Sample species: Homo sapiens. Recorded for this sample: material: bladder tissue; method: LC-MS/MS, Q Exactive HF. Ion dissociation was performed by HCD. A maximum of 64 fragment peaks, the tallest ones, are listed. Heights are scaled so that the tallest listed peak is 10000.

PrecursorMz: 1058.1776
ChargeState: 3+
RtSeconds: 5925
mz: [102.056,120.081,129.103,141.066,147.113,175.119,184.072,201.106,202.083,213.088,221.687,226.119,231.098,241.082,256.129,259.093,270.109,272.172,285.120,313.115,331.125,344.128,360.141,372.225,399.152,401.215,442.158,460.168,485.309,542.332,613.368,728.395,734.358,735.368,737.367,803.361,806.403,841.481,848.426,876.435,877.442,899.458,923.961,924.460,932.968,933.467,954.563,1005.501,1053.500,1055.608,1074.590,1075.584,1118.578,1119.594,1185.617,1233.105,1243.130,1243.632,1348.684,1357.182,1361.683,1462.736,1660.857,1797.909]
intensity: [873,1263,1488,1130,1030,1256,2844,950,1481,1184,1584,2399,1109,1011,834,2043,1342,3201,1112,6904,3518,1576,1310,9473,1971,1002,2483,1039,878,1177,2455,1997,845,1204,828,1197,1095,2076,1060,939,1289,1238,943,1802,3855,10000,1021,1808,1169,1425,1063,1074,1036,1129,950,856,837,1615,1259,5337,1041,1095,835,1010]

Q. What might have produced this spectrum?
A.
  [Carbamyl]-GTEEPMDTTSAVIHSENFQTLLDAGLPQK, confident

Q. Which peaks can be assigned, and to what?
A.
102.056 immonium E
120.081 immonium F
129.103 y1-H2O
147.113 y1
184.072 b2-H2O
202.083 b2
213.088 internal TE-H2O
226.119 internal PQ
231.098 internal TE
241.082 internal EE-H2O
259.093 internal EE
313.115 b3-H2O
331.125 b3
344.128 internal PMD
360.141 internal TEE
372.225 y3
442.158 b4-H2O
460.168 b4
485.309 y4
542.332 y5
613.368 y6
728.395 y7
841.481 y8
899.458 y16 2+
954.563 y9
1055.608 y10
1185.617 y22 2+
1243.130 y23 2+
1243.632 y23 2+ M+1
1357.182 y25 2+
1660.857 y15
1797.909 y16

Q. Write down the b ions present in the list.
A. b2, b3 and b4.

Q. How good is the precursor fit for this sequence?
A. The calculated m/z is 1058.1750, so the error is +2.5 ppm.

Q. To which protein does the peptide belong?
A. Heterogeneous nuclear ribonucleoprotein Q (SYNCRIP, O60506), residues 10 to 38.

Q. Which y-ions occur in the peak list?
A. y1, y3, y4, y5, y6, y7, y8, y9, y10, y15, y16, y22, y23 and y25.